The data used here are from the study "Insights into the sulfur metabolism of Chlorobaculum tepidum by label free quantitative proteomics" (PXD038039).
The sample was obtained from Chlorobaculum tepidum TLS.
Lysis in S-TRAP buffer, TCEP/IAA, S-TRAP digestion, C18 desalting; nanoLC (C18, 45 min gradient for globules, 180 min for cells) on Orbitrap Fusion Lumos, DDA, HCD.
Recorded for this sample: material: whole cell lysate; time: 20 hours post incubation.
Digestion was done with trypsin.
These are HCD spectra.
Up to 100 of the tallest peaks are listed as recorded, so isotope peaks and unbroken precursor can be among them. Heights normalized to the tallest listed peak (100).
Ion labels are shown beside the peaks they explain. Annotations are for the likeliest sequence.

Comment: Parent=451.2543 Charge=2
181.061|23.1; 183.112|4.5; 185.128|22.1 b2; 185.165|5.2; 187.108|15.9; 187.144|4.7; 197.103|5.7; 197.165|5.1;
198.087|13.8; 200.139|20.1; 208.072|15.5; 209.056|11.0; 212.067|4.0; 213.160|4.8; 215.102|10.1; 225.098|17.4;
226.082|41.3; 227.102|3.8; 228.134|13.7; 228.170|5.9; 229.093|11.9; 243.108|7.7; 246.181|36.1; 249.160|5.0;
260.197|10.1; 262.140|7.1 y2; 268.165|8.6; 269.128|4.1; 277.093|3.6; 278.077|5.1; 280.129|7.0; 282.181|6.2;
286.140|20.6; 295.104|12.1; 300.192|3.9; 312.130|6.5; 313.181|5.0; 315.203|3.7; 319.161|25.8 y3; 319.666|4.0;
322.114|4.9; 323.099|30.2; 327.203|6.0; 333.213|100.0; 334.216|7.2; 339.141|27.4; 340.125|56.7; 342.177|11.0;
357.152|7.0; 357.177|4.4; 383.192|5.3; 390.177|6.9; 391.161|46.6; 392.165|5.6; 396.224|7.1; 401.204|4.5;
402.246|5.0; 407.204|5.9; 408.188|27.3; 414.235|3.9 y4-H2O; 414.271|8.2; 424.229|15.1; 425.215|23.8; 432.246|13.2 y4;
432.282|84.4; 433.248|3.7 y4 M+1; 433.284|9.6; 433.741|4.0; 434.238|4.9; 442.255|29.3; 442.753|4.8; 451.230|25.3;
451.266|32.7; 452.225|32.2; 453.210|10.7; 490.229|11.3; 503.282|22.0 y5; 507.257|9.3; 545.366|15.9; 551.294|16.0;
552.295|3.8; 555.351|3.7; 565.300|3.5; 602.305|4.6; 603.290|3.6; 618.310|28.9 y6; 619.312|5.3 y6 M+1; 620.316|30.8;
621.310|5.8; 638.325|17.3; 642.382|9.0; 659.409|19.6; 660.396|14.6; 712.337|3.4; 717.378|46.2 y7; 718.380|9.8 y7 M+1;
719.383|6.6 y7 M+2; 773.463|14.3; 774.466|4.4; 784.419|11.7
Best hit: AIVDALGDK, probability 90%
Modifications: none; Calculated monoisotopic mass: 900.4916 Da; Mass error: +2.7 ppm; Explained intensity: 14%; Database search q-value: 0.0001; Residues the ladder does not order: A1-I2, D8-K9